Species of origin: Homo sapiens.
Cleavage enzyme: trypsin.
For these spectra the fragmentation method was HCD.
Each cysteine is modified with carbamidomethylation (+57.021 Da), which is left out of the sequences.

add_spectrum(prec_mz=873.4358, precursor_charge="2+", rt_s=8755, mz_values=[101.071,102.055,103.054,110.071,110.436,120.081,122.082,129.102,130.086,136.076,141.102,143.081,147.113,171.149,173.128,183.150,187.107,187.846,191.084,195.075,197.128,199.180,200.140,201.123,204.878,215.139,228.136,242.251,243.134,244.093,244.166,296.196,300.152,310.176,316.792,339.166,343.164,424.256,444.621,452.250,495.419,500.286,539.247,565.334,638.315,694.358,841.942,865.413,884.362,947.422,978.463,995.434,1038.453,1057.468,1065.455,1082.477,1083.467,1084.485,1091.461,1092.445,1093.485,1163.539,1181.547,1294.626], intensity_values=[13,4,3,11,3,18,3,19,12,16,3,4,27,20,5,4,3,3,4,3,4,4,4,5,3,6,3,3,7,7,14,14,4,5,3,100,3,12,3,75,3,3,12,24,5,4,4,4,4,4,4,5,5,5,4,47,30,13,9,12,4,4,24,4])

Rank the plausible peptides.
(-17.03)-QVQLLVSNQDVDNYK (0.99)

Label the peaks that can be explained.
Imm-Q (101.071), y1-H2O (129.102), y1-NH3 (130.086), Imm-Y (136.076), y1 (147.113), internal VS (187.107), internal VQ-CO (200.140), internal VQ (228.136), internal QD (244.093), y2 (310.176), b3 (339.166), internal QDV (343.164), a4 (424.256), b4 (452.250), y4 (539.247), b5 (565.334), y5 (638.315), y8 (995.434), y9-NH3 (1065.455), y9 (1082.477), y10-H2O (1163.539), y10 (1181.547), y11 (1294.626)

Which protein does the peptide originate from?
Inositol 1,4,5-trisphosphate-gated calcium channel ITPR2 (ITPR2, Q14571), residues 1096 to 1110.